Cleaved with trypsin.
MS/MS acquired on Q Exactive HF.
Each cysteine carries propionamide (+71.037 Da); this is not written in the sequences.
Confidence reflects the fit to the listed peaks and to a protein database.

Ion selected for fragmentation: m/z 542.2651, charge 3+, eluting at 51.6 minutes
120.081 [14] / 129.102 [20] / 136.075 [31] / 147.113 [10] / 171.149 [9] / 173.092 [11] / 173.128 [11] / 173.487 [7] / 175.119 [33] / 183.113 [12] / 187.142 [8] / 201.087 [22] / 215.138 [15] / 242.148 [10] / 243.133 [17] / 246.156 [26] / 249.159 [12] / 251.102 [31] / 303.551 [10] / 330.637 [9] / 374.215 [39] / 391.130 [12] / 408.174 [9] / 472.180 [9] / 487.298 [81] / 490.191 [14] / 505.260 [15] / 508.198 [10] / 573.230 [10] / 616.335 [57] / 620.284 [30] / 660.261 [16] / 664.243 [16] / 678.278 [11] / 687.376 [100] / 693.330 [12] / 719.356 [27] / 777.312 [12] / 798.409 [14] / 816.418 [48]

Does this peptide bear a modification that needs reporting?
Yes. Mods: oxidation on M3.

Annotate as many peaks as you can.
175.12 [y1 +R]; 246.16 [y2 +A]; 374.22 [y3 +Q]; 487.30 [y4 +L]; 616.34 [y5 +E]; 687.38 [y6 +A]; 816.42 [y7 +E]; 798.41 [y7-H2O]; 391.13 [b4-H2O]; 490.19 [b5-H2O]; 678.28 [b7-H2O]; 173.09 [EA-CO internal]; 201.09 [EA internal]; 215.14 [LE-CO internal]; 242.15 [LQ internal]; 243.13 [LE internal]

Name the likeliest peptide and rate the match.
SSM[+15.9949]SVTSLEAELQAR
How sure: 99%

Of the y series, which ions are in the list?
y1, y2, y3, y4, y5, y6 and y7.